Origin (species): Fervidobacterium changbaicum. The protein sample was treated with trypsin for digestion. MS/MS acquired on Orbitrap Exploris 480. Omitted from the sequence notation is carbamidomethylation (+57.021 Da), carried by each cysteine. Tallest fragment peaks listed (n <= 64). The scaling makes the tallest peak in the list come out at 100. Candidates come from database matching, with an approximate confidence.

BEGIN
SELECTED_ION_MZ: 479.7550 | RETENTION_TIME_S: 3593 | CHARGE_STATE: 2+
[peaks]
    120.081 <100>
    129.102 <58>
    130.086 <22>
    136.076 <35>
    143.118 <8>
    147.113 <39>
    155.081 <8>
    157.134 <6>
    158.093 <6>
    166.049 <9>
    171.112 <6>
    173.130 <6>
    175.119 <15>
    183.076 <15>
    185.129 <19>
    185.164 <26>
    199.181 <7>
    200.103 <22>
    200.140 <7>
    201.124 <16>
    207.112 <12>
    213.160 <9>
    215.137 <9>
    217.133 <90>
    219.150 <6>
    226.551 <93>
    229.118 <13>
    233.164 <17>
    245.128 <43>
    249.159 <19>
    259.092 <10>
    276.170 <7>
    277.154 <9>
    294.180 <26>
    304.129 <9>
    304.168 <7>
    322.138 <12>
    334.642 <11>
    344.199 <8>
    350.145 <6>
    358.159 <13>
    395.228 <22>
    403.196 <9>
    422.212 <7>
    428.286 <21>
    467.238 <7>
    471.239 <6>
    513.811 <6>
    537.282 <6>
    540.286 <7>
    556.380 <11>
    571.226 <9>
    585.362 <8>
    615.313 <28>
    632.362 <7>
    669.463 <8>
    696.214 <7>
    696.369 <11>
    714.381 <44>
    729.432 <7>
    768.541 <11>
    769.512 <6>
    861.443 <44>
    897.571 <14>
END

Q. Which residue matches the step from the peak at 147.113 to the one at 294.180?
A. They sit 147.067 apart, and that matches phenylalanine (F) (residue mass 147.068).

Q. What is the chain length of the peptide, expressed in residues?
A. It contains 8 residues.

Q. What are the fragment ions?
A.
y1 +K: 147.113
y2 +F: 294.180
y3 +T: 395.228
y5 +GY: 615.313
y6 +V: 714.381
y7 +F: 861.443
b2 +PF: 245.128
b3 +V: 344.199
y1-H2O: 129.102
y1-NH3: 130.086
y2-H2O: 276.170
y2-NH3: 277.154
y4-H2O: 540.286
y6-H2O: 696.369
a2: 217.133
parent-NH3²⁺: 471.239
int GYT-H2O: 304.129
int GYT: 322.138
imm(F): 120.081
imm(Y): 136.076

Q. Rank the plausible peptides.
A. PFVGYTFK
How sure: very strong, 99%